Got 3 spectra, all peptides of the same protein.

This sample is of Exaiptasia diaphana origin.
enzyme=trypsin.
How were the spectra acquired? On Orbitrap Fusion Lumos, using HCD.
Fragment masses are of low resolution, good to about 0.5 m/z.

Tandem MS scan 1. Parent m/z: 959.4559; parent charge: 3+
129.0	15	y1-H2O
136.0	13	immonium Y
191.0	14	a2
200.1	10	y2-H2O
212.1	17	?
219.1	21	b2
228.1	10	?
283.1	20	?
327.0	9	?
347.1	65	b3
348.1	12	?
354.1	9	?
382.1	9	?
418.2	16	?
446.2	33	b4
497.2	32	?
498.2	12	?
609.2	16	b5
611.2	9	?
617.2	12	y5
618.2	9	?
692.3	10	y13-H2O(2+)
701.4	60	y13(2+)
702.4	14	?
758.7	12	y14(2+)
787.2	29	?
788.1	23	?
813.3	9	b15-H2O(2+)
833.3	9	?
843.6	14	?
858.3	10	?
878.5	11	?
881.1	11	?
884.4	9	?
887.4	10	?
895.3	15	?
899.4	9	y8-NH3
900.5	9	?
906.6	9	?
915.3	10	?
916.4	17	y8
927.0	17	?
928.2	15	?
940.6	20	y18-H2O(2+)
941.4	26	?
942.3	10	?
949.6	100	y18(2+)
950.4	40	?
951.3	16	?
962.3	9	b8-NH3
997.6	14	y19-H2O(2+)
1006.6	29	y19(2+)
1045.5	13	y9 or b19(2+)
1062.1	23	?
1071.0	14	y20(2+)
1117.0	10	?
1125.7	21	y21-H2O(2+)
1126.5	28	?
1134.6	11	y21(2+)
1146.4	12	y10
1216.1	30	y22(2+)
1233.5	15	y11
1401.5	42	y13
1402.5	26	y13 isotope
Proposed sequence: M[+15.9949]AQVYQQNPNLGDPASTEEGLRENAK
ID confidence: very strong

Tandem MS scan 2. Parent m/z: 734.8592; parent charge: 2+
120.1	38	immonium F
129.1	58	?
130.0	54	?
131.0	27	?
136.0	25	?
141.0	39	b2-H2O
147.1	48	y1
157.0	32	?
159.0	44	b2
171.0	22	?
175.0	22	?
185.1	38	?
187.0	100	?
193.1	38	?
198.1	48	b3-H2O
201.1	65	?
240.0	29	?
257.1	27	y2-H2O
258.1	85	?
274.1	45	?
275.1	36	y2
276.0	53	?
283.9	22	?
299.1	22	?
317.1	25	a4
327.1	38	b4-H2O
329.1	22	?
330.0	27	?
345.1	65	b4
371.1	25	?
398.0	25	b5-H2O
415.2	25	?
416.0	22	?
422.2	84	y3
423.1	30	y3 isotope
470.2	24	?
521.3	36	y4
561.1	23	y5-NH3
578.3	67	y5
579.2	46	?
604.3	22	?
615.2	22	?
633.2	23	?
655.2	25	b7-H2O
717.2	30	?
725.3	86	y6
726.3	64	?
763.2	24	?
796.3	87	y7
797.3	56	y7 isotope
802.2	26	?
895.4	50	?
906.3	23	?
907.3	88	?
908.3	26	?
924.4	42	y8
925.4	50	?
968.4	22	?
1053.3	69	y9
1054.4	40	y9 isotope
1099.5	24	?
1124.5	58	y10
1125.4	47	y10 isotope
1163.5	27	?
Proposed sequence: ASGEAEQAFGVFQK
ID confidence: very strong

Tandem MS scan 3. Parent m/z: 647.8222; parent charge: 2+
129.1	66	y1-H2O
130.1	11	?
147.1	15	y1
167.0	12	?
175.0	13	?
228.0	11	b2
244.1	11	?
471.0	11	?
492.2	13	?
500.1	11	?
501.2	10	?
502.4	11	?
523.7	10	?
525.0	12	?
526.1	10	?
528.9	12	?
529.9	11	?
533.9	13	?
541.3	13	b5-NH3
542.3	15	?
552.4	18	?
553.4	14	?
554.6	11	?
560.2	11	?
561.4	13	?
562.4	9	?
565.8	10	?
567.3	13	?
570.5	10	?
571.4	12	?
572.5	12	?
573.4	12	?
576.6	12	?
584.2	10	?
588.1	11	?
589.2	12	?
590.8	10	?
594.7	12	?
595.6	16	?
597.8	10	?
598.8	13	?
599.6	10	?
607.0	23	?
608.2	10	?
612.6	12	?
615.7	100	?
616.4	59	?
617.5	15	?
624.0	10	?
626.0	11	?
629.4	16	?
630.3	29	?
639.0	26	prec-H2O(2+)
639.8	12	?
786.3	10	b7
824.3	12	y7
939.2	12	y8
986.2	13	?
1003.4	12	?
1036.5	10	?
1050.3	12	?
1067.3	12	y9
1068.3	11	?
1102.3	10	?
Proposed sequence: KVQDSLDQSM[+15.9949]K
ID confidence: very strong

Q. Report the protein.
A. Uncharacterized protein (A0A913XJ28).

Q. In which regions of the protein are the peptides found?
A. KVQDSLDQSMK (119-129), ASGEAEQAFGVFQK (141-154), MAQVYQQNPNLGDPASTEEGLRENAK (357-382).

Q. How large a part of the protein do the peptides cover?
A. covered=51; length=515 residues; coverage=10%